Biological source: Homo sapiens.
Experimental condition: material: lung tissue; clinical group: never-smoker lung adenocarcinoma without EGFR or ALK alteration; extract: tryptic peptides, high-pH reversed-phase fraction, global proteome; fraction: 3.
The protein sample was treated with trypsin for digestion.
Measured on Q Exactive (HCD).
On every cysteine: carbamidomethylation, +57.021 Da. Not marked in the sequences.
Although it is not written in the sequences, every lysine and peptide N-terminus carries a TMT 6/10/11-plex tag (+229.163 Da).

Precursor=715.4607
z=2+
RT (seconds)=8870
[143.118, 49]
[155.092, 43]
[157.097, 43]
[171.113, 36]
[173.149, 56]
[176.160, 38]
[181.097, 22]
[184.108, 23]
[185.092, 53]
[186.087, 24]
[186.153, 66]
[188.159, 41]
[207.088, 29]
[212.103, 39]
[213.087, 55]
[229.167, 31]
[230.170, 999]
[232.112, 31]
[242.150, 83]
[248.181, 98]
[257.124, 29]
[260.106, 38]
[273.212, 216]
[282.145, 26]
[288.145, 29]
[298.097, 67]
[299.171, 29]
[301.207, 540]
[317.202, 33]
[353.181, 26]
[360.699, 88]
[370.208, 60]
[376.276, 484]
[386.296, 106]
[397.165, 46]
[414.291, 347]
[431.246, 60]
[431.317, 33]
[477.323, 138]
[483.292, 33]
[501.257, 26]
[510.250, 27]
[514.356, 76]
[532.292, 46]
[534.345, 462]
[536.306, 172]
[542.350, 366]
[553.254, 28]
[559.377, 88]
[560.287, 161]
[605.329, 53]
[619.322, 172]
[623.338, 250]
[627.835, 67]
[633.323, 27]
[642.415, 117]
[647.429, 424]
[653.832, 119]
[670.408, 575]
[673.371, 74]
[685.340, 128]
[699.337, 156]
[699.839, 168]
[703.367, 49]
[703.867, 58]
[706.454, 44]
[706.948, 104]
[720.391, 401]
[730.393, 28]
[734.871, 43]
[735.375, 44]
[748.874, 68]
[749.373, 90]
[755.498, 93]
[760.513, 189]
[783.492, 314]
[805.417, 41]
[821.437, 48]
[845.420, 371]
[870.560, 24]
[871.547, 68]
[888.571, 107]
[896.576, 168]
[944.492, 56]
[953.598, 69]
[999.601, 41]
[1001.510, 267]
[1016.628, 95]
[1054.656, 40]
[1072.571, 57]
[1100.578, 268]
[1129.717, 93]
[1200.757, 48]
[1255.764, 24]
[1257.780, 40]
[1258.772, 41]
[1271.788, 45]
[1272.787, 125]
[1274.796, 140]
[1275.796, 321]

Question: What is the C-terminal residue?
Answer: Lysine, K.

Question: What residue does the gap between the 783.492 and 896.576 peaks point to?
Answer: Difference 113.084, in line with leucine or isoleucine (L/I) (residue mass 113.084).

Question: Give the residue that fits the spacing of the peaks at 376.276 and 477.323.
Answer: Gap 101.047: threonine (T), residue mass 101.048.

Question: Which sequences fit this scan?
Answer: ALQQILGTK (99%)

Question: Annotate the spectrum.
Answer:
  230.17 intact tag
  670.41 b4
  301.21 b1
  376.28 y1
  534.35 y3
  647.43 y4
  542.35 b3
  414.29 b2
  783.49 b5
  273.21 a1
  760.51 y5
  896.58 b6
  477.32 y2
  642.42 a4
  888.57 y6
  386.30 a2
  706.95 precursor-NH3^2+
  1016.63 y7
  755.50 a5
  1129.72 y8
  242.15 internal-LQ
  514.36 a3
  953.60 b7
  871.55 y6-NH3
  370.21 internal-LQQ
  143.12 internal-LG-CO
  706.45 precursor-H2O^2+
  999.60 y7-NH3
  171.11 internal-LG
  483.29 internal-LQQI
  257.12 internal-QQ
  870.56 y6-H2O

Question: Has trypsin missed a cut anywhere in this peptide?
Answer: No missed sites.

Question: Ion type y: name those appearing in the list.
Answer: y1, y2, y3, y4, y5, y6, y7 and y8.

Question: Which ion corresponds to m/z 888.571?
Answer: m/z 888.571 corresponds to y6, i.e. the last 6 residues (QILGTK), charge 1+.